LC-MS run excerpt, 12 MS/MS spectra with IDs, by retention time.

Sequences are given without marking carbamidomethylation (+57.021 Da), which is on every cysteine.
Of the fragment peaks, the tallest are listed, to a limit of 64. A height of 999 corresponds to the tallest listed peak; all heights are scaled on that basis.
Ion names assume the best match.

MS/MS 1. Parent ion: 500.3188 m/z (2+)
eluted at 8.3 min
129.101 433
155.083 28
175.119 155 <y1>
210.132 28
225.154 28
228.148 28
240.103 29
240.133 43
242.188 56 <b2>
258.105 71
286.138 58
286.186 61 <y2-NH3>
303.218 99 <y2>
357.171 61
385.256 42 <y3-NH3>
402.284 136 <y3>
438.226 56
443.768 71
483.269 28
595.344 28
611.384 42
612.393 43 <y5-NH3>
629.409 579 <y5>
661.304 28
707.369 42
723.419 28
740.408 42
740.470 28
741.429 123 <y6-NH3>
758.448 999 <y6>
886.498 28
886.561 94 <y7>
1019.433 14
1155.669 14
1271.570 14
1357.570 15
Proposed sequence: LKEQVVKR
Confidence: 0.99

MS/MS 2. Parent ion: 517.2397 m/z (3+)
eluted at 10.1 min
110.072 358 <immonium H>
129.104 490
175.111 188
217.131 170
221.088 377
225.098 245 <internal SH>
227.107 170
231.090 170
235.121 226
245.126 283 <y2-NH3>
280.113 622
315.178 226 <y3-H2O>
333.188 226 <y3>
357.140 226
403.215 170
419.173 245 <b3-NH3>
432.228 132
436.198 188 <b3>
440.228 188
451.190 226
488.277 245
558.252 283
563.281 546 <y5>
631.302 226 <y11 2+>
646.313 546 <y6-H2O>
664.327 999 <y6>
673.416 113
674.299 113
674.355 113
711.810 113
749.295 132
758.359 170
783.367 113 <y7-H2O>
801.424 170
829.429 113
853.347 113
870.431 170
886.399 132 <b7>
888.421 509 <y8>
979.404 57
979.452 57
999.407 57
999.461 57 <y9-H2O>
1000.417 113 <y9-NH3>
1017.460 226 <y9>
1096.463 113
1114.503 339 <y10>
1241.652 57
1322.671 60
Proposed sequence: KCFPESHTTEASR
Confidence: 0.99

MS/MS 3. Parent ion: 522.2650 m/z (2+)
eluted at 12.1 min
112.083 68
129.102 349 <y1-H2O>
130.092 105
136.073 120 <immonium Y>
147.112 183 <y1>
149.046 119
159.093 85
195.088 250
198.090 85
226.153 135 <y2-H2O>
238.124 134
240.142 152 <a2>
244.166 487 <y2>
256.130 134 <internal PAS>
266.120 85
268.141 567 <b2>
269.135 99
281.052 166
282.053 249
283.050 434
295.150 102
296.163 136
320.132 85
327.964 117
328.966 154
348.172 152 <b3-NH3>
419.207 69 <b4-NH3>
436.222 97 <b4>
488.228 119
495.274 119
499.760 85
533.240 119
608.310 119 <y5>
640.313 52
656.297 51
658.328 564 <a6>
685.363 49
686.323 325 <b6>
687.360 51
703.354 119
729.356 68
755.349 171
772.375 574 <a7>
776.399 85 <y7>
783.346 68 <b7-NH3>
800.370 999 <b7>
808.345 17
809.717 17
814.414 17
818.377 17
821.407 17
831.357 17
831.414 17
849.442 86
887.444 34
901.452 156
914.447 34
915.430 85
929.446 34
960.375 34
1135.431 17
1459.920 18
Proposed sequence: (pyro)-QRPASYNPK
Confidence: 0.98

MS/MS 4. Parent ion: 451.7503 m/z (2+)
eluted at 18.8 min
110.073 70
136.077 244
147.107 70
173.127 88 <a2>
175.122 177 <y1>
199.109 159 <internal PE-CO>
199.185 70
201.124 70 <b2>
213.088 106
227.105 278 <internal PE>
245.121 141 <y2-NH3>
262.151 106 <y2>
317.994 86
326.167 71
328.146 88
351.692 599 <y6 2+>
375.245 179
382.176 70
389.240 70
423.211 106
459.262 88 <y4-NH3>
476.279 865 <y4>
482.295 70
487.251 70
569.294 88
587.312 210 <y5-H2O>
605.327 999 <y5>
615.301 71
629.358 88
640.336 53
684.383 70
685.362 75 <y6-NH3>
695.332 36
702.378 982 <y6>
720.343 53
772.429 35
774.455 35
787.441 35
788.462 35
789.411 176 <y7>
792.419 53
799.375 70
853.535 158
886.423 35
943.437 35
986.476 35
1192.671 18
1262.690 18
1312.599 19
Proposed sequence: LSPETLSR
Confidence: 0.99

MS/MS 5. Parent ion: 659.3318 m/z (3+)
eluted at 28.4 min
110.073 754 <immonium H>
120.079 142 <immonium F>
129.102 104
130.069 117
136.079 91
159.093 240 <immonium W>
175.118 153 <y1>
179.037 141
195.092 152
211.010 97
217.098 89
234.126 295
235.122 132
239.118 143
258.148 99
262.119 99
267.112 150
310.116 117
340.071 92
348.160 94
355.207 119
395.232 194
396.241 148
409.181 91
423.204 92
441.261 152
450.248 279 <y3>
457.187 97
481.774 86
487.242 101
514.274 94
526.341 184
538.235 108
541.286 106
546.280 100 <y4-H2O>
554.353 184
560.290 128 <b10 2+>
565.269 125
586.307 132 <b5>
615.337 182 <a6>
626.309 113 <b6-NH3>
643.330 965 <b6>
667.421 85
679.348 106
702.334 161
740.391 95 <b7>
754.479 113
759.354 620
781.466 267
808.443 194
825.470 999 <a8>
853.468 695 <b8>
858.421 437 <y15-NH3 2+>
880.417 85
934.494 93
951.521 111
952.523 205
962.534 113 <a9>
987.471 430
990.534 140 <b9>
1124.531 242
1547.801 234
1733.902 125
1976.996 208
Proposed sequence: RSGVWGPLHEVGHNFQR
Confidence: 0.90

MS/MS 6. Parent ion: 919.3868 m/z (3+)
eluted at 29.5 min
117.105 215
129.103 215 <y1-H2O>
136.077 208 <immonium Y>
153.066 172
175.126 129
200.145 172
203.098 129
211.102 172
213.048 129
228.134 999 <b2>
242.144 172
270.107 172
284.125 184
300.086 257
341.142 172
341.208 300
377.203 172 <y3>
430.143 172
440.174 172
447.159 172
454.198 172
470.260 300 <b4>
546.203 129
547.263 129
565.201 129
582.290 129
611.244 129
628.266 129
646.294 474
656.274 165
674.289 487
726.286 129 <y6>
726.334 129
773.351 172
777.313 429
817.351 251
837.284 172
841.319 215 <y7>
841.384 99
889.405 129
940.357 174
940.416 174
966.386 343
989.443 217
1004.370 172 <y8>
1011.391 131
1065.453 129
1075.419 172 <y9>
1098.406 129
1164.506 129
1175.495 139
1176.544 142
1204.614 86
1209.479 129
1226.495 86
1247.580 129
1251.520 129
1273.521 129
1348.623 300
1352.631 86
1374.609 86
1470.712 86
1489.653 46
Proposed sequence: VQLEPGESM(ox)GVYCTNAYDDSM(ox)TEK
Confidence: 0.90

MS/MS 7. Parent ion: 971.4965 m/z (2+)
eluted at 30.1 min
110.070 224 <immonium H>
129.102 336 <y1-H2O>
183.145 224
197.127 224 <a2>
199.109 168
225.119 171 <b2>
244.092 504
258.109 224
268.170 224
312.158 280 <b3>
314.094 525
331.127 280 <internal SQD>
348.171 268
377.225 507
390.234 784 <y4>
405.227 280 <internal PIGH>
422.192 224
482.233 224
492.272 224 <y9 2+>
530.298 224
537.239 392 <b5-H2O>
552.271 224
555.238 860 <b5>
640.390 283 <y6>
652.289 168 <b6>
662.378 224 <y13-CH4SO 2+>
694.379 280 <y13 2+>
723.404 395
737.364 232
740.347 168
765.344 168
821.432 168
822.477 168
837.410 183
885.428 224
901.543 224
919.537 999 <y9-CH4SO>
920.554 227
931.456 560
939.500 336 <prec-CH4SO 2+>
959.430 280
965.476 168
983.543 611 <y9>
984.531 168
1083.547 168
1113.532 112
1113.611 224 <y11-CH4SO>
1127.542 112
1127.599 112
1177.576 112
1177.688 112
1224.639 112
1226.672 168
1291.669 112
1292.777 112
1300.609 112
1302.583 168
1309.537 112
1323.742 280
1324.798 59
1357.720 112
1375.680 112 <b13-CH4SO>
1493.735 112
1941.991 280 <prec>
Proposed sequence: (pyro)-QLSQDPIGHPVM(ox)HLSGVK
Confidence: 0.90

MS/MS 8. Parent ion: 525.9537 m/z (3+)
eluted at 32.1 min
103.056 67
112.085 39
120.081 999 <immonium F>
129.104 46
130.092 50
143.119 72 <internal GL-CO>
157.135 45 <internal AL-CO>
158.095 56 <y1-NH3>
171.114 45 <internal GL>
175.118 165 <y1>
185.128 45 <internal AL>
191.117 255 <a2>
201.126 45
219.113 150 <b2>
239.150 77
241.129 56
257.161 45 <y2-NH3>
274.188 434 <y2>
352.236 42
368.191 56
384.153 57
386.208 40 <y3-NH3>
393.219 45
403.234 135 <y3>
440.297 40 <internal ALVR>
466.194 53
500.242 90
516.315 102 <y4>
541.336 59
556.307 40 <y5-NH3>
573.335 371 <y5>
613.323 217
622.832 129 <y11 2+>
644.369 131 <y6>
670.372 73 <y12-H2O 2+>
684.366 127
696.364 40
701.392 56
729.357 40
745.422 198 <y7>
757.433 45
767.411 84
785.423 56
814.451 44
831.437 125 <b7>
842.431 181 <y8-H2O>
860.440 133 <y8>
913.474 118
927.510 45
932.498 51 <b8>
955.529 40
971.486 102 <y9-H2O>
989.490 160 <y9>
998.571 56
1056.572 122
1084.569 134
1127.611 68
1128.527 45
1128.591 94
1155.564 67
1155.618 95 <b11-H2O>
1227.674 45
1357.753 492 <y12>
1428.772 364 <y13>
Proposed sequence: FALVREDTAGLEVR
Confidence: 0.99

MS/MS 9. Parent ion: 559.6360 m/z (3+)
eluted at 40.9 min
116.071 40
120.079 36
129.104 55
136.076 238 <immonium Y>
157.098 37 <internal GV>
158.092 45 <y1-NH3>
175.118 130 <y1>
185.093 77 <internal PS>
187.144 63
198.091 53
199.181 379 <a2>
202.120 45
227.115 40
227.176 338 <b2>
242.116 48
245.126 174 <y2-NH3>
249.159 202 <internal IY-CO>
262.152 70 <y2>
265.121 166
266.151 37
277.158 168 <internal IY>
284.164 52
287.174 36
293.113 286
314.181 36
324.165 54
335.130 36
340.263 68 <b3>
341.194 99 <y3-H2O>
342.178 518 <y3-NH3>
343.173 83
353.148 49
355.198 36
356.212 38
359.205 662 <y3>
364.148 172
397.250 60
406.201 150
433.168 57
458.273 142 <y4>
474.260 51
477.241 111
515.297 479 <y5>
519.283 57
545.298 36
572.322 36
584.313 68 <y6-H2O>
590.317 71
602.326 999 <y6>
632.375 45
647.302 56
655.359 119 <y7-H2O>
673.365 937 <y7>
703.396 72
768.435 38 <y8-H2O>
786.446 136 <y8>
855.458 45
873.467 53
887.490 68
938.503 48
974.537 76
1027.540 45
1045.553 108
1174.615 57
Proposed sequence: LLIYDASDLASGVPSR
Confidence: 0.99

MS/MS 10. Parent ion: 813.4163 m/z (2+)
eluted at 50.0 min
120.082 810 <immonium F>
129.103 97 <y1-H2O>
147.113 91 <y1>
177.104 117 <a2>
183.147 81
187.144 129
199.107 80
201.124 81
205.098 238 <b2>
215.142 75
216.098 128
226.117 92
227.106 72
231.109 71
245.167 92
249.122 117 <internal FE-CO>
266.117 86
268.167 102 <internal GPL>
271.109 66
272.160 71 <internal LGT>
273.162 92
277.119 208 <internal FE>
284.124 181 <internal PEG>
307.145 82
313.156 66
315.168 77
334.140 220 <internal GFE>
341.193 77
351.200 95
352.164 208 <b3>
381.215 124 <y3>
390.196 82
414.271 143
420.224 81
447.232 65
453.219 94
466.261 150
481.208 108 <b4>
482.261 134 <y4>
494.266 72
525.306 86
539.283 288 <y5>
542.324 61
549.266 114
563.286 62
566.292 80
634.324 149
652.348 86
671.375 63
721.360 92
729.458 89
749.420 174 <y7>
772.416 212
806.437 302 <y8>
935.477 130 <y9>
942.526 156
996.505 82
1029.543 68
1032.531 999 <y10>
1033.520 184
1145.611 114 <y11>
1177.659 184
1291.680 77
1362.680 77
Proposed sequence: FGFELPEGPLGTSFK
Confidence: 0.99

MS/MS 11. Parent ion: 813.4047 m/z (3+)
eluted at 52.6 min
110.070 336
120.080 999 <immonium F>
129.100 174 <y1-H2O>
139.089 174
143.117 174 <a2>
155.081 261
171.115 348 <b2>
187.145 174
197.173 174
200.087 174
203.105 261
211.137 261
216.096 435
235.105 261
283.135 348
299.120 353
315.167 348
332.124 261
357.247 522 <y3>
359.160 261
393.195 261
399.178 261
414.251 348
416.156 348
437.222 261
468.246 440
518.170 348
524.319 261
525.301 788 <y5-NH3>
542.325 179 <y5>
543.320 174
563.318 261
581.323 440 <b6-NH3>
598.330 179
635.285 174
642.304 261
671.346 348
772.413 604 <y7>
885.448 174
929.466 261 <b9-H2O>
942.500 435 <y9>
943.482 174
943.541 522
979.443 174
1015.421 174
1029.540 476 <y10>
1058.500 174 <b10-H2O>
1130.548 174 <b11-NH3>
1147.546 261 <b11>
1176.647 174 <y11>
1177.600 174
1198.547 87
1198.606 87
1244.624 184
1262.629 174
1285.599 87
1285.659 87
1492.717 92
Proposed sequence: LGITNVFSDEADFSGITEQGPLK
Confidence: 0.90

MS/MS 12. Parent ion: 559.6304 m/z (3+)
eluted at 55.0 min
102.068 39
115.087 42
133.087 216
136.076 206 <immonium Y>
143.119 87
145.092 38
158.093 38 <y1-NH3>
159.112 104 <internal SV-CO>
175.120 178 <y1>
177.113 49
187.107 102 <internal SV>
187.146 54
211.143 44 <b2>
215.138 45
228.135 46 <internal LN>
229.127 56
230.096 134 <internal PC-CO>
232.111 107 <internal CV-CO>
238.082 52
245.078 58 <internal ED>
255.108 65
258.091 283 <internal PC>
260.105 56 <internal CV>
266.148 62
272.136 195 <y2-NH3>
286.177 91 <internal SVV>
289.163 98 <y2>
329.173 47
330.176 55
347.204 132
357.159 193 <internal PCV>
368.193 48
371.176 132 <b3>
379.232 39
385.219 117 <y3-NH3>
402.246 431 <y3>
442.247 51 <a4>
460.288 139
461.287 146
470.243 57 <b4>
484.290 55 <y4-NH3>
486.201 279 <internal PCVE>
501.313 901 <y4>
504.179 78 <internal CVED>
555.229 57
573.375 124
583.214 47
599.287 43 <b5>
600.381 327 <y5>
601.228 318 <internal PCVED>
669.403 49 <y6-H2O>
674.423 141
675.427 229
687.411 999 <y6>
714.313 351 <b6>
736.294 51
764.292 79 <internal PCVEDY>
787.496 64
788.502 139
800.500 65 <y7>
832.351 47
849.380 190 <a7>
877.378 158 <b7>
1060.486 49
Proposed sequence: LPCVEDYLSVVLNR
Confidence: 0.90

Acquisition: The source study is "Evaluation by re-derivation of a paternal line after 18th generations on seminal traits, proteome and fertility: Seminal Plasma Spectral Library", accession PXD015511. The sample derives from Oryctolagus cuniculus. The study asks whether 18 generations of selection for daily weight gain in a paternal rabbit line changed semen traits, the seminal plasma and sperm proteome, and fertility, by comparing two groups re-derived from vitrified embryos. These runs form a spectral library: a pool of seminal plasma from both groups, split into gel slices and run in data-dependent mode to support later SWATH quantification. Experimental condition: strain: paternal line R; material: seminal plasma; extract: 1D SDS-PAGE gel slices, in-gel trypsin digest. Proteolytic enzyme: trypsin. Tandem mass spectra were obtained on TripleTOF 5600.